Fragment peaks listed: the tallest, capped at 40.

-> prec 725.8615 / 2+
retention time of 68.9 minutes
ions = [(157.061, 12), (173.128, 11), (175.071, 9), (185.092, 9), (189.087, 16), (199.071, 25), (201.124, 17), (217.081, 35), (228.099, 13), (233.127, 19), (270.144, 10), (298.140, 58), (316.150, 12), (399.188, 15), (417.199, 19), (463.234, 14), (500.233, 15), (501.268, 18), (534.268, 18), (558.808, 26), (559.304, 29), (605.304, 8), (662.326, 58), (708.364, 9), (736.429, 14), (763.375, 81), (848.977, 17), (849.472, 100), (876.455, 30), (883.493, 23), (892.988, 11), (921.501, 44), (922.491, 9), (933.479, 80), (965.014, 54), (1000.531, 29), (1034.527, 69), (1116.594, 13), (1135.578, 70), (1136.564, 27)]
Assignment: DTVTTGLTGAANMAK (0.99)
Modifications: none
Chemical formula: C59H103N17O23S
Theoretical neutral mass: 1449.7133 Da
Error: -3.4 ppm
Matched intensity: 56%
Source protein: Perilipin-4 (Plin4, A0A3L7HKZ8)
Precursor neutral mass: 1449.708 Da
Assignments: y8 (763.375); y10 (933.479); y12 (1135.578); y11 (1034.527); b3-H2O (298.140); y7 (662.326); b2 (217.081); y9 (876.455); b2-H2O (199.071); b4 (417.199); y5 (534.268); y2-NH3 (201.124); a2 (189.087); b5-H2O (500.233); b4-H2O (399.188); y4 (463.234); b3 (316.150); y6 (605.304)

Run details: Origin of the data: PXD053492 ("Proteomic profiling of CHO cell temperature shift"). Species sampled: Cricetulus griseus. Sample details: strain: CHO-K1 (monoclonal antibody producing); material: cells; medium: SFM-II; treatment: 37 °C (no shift). The sample was digested using trypsin. Fragmentation by HCD; spectra measured on Orbitrap Eclipse.